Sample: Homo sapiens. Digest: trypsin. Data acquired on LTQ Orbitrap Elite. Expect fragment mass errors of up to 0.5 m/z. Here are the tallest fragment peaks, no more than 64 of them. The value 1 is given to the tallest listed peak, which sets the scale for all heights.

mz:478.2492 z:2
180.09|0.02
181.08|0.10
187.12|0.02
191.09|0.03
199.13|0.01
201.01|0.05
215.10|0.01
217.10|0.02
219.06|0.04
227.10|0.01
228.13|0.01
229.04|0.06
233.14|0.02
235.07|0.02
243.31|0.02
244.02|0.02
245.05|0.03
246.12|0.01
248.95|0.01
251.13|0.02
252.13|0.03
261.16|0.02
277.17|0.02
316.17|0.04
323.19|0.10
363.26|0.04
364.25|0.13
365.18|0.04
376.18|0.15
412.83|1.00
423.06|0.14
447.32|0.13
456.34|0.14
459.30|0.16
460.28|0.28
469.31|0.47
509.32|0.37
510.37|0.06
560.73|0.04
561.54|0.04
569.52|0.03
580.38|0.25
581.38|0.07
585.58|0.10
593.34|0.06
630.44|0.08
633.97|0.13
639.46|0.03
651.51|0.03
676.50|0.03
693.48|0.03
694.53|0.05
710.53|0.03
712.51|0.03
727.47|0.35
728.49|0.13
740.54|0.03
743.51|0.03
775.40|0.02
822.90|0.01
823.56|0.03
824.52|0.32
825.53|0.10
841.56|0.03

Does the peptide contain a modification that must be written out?
Yes (a heavy SILAC label on R8).

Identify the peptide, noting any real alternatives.
MPFAWAAR[Label:13C(6)]
Reliability: confident

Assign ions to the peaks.
y1 181.08; b2 229.04; y2 252.13; y3 323.19; y6++ 364.25; b3 376.18; y7++ 412.83; b4 447.32; precursor-H2O++ 469.31; y4 509.32; y4 13C 510.37; y5 580.38; y5 13C 581.38; y6 727.47; y6 13C 728.49; b7 775.40; y7 824.52; y7 13C 825.53

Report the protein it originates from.
Dedicator of cytokinesis protein 9 (DOCK9, Q9BZ29), residues 523 to 530 (not unique: other genes encoding it, 1).

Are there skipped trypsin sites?
It has none.

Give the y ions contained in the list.
y1, y2, y3, y4, y5, y6 and y7.

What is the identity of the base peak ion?
m/z 412.83 = y7++; the last 7 residues (PFAWAAR), charge 2+.